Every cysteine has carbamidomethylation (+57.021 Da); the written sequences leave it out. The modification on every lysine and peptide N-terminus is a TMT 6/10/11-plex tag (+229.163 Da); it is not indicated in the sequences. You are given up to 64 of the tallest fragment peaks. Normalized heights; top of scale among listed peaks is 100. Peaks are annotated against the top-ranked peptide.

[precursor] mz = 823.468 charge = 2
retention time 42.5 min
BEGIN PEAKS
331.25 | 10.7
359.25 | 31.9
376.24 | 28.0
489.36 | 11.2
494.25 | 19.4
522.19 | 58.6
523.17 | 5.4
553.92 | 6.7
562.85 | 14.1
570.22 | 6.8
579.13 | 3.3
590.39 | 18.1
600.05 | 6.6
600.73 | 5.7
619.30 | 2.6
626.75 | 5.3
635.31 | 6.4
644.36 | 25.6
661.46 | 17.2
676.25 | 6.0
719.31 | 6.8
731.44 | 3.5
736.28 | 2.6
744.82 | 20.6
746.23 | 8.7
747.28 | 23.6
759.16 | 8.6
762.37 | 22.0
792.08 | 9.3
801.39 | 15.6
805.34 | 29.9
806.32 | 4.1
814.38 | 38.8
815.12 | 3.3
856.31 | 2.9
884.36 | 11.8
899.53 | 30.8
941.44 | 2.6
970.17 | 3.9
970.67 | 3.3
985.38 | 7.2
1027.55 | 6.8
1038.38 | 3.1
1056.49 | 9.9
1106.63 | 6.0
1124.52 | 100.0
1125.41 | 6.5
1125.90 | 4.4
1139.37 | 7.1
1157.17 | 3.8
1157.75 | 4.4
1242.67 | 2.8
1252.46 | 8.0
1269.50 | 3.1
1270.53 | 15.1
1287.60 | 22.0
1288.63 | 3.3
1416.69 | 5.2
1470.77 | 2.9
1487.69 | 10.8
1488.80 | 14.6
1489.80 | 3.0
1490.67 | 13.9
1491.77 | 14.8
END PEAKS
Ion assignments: 376.24 [y1 +K] | 489.36 [y2 +I] | 590.39 [y3 +T] | 661.46 [y4 +A] | 762.37 [y5 +T] | 899.53 [y6 +H] | 970.67 [y7 +A] | 1027.55 [y8 +G] | 1124.52 [y9 +P] | 562.85 [y9++] | 1287.60 [y10 +Y] | 359.25 [b1 +E] | 522.19 [b2 +Y] | 619.30 [b3 +P] | 676.25 [b4 +G] | 747.28 [b5 +A] | 884.36 [b6 +H] | 985.38 [b7 +T] | 1056.49 [b8 +A] | 1270.53 [b10 +TI] | 1106.63 [y9-H2O] | 1269.50 [y10-H2O] | 1038.38 [b8-H2O] | 1139.37 [b9-H2O] | 1252.46 [b10-H2O] | 331.25 [a1] | 494.25 [a2] | 719.31 [a5] | 856.31 [a6] | 1242.67 [a10] | 644.36 [y4-NH3 or y10++] | 814.38 [precursor-H2O++] | 523.17 [b2 isotope] | 1125.41 [y9 isotope] | 1288.63 [y10 isotope]
Best candidate: EYPGAHTATIK
Posterior probability: 99%
Elemental formula: C69[13C]8H122N16[15N]2O21
Calculated mass: 1644.9241 Da
Matched intensity: 72%
Bonds covered: 10 of 10
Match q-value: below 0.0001
From protein: Glutamate receptor 2 (Gria2, P23819)
Observed mass: 1644.921 Da

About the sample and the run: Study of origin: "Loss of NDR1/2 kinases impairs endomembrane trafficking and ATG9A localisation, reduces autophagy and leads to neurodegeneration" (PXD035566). Taxonomy: Mus musculus. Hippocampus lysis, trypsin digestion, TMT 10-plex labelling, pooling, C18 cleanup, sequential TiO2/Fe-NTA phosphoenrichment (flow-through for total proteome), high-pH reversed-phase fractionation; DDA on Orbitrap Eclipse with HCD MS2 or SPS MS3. Conditions of this sample: strain: C57BL/6J background; material: hippocampus; time: postnatal day 20; extract: total proteome (phospho-enrichment flow-through), high-pH reversed-phase fraction; tmt mix: 5 control and 5 Ndr1/2 double knockout hippocampi; fraction: high-pH fraction 4. Protease used: trypsin. The mass spectrometer used was Orbitrap Eclipse, with CID as the fragmentation method. Fragment m/z values are accurate only to about 0.5.